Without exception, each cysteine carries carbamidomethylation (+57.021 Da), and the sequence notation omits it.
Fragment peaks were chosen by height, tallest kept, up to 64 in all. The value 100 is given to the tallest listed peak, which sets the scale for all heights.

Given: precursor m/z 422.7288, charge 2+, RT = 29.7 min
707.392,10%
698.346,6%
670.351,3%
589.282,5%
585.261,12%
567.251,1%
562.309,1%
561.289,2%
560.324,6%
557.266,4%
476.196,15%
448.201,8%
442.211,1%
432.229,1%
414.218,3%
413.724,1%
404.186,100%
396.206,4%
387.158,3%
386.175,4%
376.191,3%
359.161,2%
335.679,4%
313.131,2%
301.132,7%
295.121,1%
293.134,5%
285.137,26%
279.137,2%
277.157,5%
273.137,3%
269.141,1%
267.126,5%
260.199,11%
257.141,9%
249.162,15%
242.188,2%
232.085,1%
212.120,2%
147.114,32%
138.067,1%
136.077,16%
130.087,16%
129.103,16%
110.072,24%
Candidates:
1. HFHYLK, 85%
Modified residues: none
Calculated mass: 843.4392 Da
Precursor error: +4.6 ppm
Explained intensity: 87%
Organism: Homo sapiens
Order taken from the database: H3-Y4
Annotation: {"b3-H2O": 404.186, "y1": 147.114, "b2": 285.137, "immonium H": 110.072, "immonium Y": 136.077, "y1-NH3": 130.087, "y1-H2O": 129.103, "internal YL-CO": 249.162, "b4": 585.261, "y2": 260.199, "y5": 707.392, "a2": 257.141, "internal FHY": 448.201, "internal HY": 301.132, "y4": 560.324, "b5": 698.346, "b4++": 293.134, "b2-H2O": 267.126, "internal YL": 277.157, "a4": 557.266, "a5": 670.351, "p-NH3++": 414.218, "internal HY-CO": 273.137, "y2-H2O": 242.188, "internal FHYL": 561.289, "p-H2O++": 413.724, "b4-H2O": 567.251}

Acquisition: Sample from Homo sapiens. Protein digestion was performed with trypsin. How were the ions fragmented? By HCD.